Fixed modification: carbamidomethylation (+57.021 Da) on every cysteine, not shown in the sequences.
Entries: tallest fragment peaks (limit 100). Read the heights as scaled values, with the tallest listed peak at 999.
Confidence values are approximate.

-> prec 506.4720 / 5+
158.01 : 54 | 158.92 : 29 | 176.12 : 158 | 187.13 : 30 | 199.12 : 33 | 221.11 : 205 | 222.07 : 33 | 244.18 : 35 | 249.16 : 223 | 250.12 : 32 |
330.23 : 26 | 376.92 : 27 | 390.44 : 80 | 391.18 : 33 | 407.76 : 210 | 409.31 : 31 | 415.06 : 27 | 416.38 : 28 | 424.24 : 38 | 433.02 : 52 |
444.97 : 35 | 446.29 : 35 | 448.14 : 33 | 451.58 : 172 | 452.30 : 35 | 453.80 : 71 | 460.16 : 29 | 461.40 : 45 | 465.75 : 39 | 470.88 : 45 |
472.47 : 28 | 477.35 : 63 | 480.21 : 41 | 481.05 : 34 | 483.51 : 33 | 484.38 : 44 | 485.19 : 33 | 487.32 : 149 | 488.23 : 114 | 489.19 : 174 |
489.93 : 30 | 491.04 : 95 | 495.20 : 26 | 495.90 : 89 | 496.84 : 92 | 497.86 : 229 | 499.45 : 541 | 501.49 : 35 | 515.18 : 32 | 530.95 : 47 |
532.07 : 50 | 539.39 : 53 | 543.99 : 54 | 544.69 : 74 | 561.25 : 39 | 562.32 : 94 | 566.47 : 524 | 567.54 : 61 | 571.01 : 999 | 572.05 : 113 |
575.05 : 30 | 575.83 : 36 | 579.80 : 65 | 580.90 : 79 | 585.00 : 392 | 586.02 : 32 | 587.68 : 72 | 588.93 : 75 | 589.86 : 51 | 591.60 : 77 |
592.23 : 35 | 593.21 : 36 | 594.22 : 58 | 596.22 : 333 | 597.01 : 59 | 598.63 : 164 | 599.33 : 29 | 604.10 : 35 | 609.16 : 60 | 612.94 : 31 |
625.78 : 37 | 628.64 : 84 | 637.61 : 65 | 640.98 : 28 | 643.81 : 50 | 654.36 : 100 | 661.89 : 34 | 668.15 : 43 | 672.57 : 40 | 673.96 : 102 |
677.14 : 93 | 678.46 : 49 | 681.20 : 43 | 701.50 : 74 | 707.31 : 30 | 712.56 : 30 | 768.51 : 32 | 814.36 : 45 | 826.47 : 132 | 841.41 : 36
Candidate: FTCTVTHTDLPSPLKQ(deam)TISRPK, fairly high, 90%
Chemical formula: C111H182N30O35S; Calculated monoisotopic mass: 2527.3105 Da; Precursor error: +5.2 ppm; Matched intensity: 15%
Annotated peaks: 221.11 -> a(2), 249.16 -> b(2), 487.32 -> y(4), 585.00 -> y(10)++, 628.64 -> y(11)++ or b(11)-H2O++, 673.96 -> y(18)+++, 677.14 -> y(12)++, 701.50 -> y(6)

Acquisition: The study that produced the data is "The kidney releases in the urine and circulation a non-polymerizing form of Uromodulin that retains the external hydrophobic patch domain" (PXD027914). The sample analysed here came from Homo sapiens. Recorded for this sample: method: Orbitrap Fusion Lumos, trypsin digest, CID. Enzyme used for proteolysis: trypsin. Fragmentation technique: CID. Low-resolution MS/MS; allow 0.5 m/z on fragment masses.